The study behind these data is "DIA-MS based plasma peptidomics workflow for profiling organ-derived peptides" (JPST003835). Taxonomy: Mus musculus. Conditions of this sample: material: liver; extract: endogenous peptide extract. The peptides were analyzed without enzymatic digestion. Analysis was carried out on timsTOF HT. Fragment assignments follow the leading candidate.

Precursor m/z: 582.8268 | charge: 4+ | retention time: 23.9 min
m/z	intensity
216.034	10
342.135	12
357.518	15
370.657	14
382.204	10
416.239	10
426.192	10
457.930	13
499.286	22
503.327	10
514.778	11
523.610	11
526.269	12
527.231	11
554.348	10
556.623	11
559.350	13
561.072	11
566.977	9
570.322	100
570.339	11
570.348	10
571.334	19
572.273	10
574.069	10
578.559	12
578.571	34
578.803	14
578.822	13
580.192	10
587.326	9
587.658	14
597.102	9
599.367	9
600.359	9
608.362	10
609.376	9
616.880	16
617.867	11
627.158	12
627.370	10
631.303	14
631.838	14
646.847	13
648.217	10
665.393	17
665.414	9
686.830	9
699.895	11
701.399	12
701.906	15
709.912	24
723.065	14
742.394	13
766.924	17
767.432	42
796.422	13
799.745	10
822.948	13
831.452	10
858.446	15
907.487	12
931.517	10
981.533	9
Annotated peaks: {"499.286": "b(5)", "570.322": "b(6)", "578.571": "precursor-NH3 4+", "578.822": "precursor-NH3 4+ M+1", "608.362": "y(10)-NH3 2+", "616.880": "y(10) 2+", "665.393": "y(5)", "701.399": "y(11)-NH3 2+", "701.906": "y(11)-NH3 2+ M+1", "709.912": "y(11) 2+", "766.924": "y(12) 2+", "796.422": "b(8)", "822.948": "y(13)-NH3 2+", "831.452": "y(13) 2+"}
Candidates:
1. AGLKEAPENWQTPKIYLKNK (confidence 90%)
Modifications: none
Molecular formula: C107H170N28O30
Calculated mass: 2327.2638 Da
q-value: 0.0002
Species: Mus musculus
Neutral mass: 2327.278 Da
Order taken from the database: A1-E5, Q11-I15, Y16-K20